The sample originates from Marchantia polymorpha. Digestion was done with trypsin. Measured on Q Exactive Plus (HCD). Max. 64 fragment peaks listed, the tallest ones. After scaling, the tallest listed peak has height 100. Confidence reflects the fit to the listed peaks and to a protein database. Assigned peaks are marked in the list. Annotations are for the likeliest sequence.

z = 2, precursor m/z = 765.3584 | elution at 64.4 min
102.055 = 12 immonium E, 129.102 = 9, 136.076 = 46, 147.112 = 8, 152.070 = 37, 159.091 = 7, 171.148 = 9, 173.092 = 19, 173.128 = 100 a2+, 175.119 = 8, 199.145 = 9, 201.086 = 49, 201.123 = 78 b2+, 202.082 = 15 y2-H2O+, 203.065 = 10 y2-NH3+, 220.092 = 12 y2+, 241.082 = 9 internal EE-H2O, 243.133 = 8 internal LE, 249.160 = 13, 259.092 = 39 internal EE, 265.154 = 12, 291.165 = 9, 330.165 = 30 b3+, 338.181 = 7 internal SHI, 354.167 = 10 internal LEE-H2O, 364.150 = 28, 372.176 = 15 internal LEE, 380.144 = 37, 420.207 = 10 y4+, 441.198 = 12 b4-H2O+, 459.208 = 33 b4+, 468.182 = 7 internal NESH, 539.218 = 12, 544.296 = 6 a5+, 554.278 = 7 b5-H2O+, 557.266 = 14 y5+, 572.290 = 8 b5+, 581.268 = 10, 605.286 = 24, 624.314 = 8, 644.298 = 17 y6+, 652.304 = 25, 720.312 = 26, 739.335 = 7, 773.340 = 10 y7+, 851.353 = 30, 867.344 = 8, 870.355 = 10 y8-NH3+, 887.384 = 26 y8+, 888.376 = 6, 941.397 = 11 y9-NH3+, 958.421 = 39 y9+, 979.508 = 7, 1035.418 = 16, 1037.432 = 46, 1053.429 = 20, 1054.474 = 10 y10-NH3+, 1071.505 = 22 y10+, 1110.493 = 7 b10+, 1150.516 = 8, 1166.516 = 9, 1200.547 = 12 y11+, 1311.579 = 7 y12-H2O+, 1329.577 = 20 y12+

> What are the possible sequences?
SLEELANESHISNS
P(correct): 99%